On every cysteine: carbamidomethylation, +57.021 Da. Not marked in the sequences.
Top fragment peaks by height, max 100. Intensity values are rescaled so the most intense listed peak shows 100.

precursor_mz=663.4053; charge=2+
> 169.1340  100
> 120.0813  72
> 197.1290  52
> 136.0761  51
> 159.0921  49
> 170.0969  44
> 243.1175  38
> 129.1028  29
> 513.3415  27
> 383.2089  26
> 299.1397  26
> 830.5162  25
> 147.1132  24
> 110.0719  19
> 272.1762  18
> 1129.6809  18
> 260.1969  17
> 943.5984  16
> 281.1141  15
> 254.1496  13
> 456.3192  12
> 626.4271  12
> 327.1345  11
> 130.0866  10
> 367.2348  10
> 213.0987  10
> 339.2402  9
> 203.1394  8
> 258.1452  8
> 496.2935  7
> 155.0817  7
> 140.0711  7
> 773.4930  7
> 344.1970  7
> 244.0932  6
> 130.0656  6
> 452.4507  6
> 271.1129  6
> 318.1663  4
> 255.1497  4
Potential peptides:
  PVWLGFLGPVIK	99%
Mods: none
Molecular formula: C68H104N14O13
Theoretical neutral mass: 1324.7907 Da
Species: Equus caballus
Stretches of unproven order: P1-V2, P9-V10
Explained peaks:
- immonium F, 120.08
- y1-H2O, 129.10
- y1-NH3, 130.09
- y1, 147.11
- int. GP, 155.08
- immonium W, 159.09
- a2, 169.13
- b2, 197.13
- int. GPV, 254.15
- y2, 260.20
- int. LGPV, 367.23
- b3, 383.21
- y4, 456.32
- b4, 496.29
- y5, 513.34
- y6, 626.43
- y7, 773.49
- y8, 830.52
- y9, 943.60
- y10, 1129.68

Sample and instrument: Species: Equus caballus. The sample: material: synovial fluid; extract: ProteoMiner depleted. Digestion protease: trypsin. For these measurements the instrument was Q Exactive.